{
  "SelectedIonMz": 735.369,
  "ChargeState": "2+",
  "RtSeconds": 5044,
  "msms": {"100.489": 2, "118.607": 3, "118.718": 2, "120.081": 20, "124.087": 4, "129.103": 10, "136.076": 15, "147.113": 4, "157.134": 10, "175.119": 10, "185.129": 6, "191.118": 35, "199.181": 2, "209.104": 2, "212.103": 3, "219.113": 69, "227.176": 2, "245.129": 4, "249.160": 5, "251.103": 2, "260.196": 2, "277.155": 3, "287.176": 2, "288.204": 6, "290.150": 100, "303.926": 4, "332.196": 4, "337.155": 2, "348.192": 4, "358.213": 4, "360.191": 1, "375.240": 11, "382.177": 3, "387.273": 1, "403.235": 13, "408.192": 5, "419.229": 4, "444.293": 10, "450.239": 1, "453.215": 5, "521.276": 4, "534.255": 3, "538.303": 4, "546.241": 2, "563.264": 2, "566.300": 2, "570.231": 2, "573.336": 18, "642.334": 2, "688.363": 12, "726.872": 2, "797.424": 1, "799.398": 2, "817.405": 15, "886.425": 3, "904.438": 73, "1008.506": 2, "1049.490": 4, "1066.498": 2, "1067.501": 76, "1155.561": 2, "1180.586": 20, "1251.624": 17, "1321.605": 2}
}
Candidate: AFALYSEDEGVLR - 0.99
Elemental formula: C66H100N16O22 | Calculated monoisotopic mass: 1468.7198 Da | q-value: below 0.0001 | Neutral mass: 1468.723 Da | Order not fixed by the main ion series: A1-F2
Peak assignments: 175.119 y1, 288.204 y2, 387.273 y3, 444.293 y4, 573.336 y5, 688.363 y6, 817.405 y7, 904.438 y8, 1067.501 y9, 534.255 y9++, 1180.586 y10, 1251.624 y11, 219.113 b2, 290.150 b3, 403.235 b4, 566.300 b5, 799.398 y7-H2O, 886.425 y8-H2O, 1049.490 y9-H2O, 191.118 a2, 375.240 a4, 538.303 a5, 157.134 internal-AL-CO, 185.129 internal-AL, 249.160 internal-LY-CO, 251.103 internal-YS, 277.155 internal-LY, 332.196 internal-FAL, 348.192 internal-ALY, 120.081 imm. F, 136.076 imm. Y

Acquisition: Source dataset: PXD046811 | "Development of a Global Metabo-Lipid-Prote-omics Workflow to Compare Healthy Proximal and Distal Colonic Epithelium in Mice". The sample was taken from Mus musculus. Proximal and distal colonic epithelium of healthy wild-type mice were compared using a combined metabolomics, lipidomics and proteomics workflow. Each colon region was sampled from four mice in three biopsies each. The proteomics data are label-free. Sample details: genotype: wild type; health: healthy. Protein cleavage by trypsin. MS/MS on Q Exactive HF-X, fragmentation by HCD.